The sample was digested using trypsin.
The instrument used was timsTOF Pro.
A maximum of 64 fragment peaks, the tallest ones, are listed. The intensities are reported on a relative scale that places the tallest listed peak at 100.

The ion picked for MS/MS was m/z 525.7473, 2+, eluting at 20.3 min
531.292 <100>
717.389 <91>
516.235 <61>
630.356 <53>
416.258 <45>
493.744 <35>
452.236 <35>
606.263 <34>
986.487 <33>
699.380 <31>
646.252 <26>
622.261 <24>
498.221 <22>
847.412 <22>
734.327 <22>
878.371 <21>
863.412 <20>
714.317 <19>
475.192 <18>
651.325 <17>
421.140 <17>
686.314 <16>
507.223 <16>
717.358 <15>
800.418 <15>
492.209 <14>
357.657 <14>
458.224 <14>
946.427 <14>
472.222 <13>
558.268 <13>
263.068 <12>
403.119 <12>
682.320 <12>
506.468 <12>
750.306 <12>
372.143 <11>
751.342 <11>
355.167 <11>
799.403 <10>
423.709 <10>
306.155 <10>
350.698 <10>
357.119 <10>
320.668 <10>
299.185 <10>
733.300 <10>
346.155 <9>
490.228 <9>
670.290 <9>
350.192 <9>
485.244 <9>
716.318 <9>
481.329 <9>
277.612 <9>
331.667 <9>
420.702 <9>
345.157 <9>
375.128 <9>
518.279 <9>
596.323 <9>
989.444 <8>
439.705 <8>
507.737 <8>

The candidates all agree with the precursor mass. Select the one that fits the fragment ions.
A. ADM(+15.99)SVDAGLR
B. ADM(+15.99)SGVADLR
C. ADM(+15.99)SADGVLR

Best fit: A

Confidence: confident, 99%
Annotation: {"350.192": "y7-H2O++", "416.258": "y4", "421.140": "b4", "423.709": "y8-H2O++", "490.228": "y9++", "531.292": "y5", "630.356": "y6", "699.380": "y7-H2O", "717.389": "y7", "847.412": "y8-NH3"}